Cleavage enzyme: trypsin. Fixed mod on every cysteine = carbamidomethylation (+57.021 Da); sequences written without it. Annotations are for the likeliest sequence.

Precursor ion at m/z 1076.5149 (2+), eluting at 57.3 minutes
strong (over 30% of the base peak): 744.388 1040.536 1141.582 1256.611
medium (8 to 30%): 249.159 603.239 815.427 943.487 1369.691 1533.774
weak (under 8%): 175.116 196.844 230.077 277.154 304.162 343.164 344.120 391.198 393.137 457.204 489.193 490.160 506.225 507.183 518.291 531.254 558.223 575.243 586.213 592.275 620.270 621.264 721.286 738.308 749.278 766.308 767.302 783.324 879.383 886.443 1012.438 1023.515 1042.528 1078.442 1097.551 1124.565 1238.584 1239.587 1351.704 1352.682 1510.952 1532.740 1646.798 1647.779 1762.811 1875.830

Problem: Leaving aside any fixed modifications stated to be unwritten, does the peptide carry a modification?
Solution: The answer is no.

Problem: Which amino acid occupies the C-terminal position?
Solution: It is arginine (R).

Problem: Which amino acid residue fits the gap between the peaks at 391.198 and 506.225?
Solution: That is a gap of 115.027, so it matches aspartate (D) (residue mass 115.027).

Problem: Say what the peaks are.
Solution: 175.116 (y1 +R) | 304.162 (y2 +E) | 518.291 (y4 +TI) | 744.388 (y6 +PE) | 815.427 (y7 +A) | 943.487 (y9 +GA) | 1040.536 (y10 +P) | 1141.582 (y11 +T) | 1256.611 (y12 +D) | 1369.691 (y13 +L) | 1532.740 (y14 +Y) | 1646.798 (y15 +N) | 277.154 (b2 +YL) | 391.198 (b3 +N) | 506.225 (b4 +D) | 620.270 (b5 +N) | 783.324 (b6 +Y) | 1023.515 (y10-NH3) | 1124.565 (y11-NH3) | 1238.584 (y12-H2O) | 1239.587 (y12-NH3) | 1352.682 (y13-NH3) | 489.193 (b4-NH3) | 603.239 (b5-NH3) | 766.308 (b6-NH3) | 879.383 (b7-NH3) | 249.159 (a2) | 592.275 (a5) | 230.077 (int(ND)) | 343.164 (int(LND)) | 344.120 (int(NDN)) | 457.204 (int(LNDN)) | 507.183 (int(NDNY))

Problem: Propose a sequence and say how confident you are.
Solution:
* YLNDNYLDTPGAAPETIER (high)

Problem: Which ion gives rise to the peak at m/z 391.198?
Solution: Peak m/z 391.198 -> b3: the first 3 residues (YLN), charge 1+.

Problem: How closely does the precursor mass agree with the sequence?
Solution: The error is +1.5 ppm, given a calculated m/z of 1076.5133.

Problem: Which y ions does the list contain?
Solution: y1, y2, y4, y6, y7, y9, y10, y11, y12, y13, y14 and y15.

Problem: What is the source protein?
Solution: Rab GDP dissociation inhibitor (SMACR_01701, A0A8S9A132), residues 202 to 220.